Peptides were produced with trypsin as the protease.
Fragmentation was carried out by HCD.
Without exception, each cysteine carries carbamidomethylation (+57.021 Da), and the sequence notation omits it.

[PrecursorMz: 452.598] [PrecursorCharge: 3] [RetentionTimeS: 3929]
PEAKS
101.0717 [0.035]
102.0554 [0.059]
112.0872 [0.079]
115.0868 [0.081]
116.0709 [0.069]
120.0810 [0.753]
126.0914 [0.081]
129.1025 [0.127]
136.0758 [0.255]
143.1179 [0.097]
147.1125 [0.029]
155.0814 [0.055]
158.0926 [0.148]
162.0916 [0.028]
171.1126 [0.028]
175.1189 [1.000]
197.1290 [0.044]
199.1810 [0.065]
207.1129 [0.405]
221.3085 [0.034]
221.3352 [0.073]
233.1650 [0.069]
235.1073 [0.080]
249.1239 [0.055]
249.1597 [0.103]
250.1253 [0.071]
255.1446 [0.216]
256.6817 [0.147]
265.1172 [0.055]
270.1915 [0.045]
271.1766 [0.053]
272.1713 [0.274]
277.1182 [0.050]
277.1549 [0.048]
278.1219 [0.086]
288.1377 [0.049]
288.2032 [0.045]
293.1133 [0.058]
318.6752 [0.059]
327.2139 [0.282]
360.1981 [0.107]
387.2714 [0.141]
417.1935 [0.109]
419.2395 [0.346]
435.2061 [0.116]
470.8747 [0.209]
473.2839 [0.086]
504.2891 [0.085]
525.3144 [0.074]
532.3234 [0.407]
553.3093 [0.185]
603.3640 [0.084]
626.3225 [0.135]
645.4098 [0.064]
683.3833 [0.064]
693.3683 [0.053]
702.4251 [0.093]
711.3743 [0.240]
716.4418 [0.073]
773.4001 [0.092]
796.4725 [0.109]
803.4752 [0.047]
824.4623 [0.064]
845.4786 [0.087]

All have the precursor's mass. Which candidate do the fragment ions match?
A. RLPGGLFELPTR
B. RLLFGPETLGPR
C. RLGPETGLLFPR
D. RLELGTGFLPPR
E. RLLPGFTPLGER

C, sequence RLGPETGLLFPR. Matched b and y ions by option: 2 for A, 3 for B, 13 for C, 3 for D and 2 for E.

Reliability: 0.99
What each peak is:
ion	m/z
y1	175.1189
y2	272.1713
y3	419.2395
y4	532.3234
y5	645.4098
y6	702.4251
y7	803.4752
b2	270.1915
b3	327.2139
b5	553.3093
b5²⁺	277.1549
b7	711.3743
b8	824.4623
y1-NH3	158.0926
y2-NH3	255.1446
b6-H2O²⁺	318.6752
b7-H2O	693.3683
a5	525.3144
a7	683.3833
internal LG-CO	143.1179
internal GP	155.0814
internal LG	171.1126
Imm-E	102.0554
Imm-R-NH3	112.0872
Imm-F	120.0810